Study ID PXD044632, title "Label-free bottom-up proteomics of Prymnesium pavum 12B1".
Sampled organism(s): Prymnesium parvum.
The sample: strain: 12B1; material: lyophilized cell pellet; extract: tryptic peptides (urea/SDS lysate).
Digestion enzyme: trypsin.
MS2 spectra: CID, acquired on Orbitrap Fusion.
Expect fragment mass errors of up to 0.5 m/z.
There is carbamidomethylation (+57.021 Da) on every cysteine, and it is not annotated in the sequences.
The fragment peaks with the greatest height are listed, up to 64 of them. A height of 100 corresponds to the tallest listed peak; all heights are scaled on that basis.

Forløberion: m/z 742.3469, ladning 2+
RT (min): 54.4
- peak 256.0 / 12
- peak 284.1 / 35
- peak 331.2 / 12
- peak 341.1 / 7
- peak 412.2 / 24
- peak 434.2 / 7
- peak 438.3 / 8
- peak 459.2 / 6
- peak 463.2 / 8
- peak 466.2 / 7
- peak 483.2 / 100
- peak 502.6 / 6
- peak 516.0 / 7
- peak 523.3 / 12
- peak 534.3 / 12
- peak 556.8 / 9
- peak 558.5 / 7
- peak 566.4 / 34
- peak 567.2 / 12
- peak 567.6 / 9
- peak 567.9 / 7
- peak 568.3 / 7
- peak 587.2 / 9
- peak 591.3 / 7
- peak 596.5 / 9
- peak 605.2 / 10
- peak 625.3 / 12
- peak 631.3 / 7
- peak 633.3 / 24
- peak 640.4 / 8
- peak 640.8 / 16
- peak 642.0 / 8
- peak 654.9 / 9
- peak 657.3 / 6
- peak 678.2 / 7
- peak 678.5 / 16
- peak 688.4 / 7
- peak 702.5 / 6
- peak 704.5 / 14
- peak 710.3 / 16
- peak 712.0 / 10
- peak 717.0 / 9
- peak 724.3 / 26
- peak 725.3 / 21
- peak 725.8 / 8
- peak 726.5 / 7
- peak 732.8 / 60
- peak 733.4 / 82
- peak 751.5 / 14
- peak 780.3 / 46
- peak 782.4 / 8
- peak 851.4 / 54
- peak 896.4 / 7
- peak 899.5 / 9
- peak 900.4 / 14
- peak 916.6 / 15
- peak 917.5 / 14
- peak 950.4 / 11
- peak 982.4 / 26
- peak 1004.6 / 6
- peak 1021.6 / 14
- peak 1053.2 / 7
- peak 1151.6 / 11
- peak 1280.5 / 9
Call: VAM(+15.99)LACAGM(+15.99)ITADK
Probability correct: 0.90
Molecular formula: C60H106N16O21S3
Matched intensity: 6%
Bond coverage: 5 of 13
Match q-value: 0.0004
Protein match: Uncharacterized protein (AB1Y20_012576, A0AB34IJ68)
Species: Prymnesium parvum
Order taken from the database: V1-A2, M3-A5, C6-A7, G8-I10, A12-K14
What each peak is:
- peak 256.0 / 12 "?"
- peak 284.1 / 35 "?"
- peak 331.2 / 12 "?"
- peak 341.1 / 7 "?"
- peak 412.2 / 24 "?"
- peak 434.2 / 7 "y4"
- peak 438.3 / 8 "?"
- peak 459.2 / 6 "?"
- peak 463.2 / 8 "?"
- peak 466.2 / 7 "?"
- peak 483.2 / 100 "?"
- peak 502.6 / 6 "?"
- peak 516.0 / 7 "?"
- peak 523.3 / 12 "?"
- peak 534.3 / 12 "?"
- peak 556.8 / 9 "?"
- peak 558.5 / 7 "?"
- peak 566.4 / 34 "?"
- peak 567.2 / 12 "?"
- peak 567.6 / 9 "?"
- peak 567.9 / 7 "?"
- peak 568.3 / 7 "?"
- peak 587.2 / 9 "?"
- peak 591.3 / 7 "?"
- peak 596.5 / 9 "?"
- peak 605.2 / 10 "?"
- peak 625.3 / 12 "?"
- peak 631.3 / 7 "?"
- peak 633.3 / 24 "?"
- peak 640.4 / 8 "?"
- peak 640.8 / 16 "?"
- peak 642.0 / 8 "?"
- peak 654.9 / 9 "?"
- peak 657.3 / 6 "y12^2"
- peak 678.2 / 7 "?"
- peak 678.5 / 16 "?"
- peak 688.4 / 7 "?"
- peak 702.5 / 6 "?"
- peak 704.5 / 14 "?"
- peak 710.3 / 16 "?"
- peak 712.0 / 10 "?"
- peak 717.0 / 9 "?"
- peak 724.3 / 26 "?"
- peak 725.3 / 21 "?"
- peak 725.8 / 8 "?"
- peak 726.5 / 7 "?"
- peak 732.8 / 60 "?"
- peak 733.4 / 82 "?"
- peak 751.5 / 14 "y7"
- peak 780.3 / 46 "?"
- peak 782.4 / 8 "?"
- peak 851.4 / 54 "?"
- peak 896.4 / 7 "?"
- peak 899.5 / 9 "?"
- peak 900.4 / 14 "?"
- peak 916.6 / 15 "?"
- peak 917.5 / 14 "?"
- peak 950.4 / 11 "?"
- peak 982.4 / 26 "y9"
- peak 1004.6 / 6 "?"
- peak 1021.6 / 14 "?"
- peak 1053.2 / 7 "?"
- peak 1151.6 / 11 "b11"
- peak 1280.5 / 9 "?"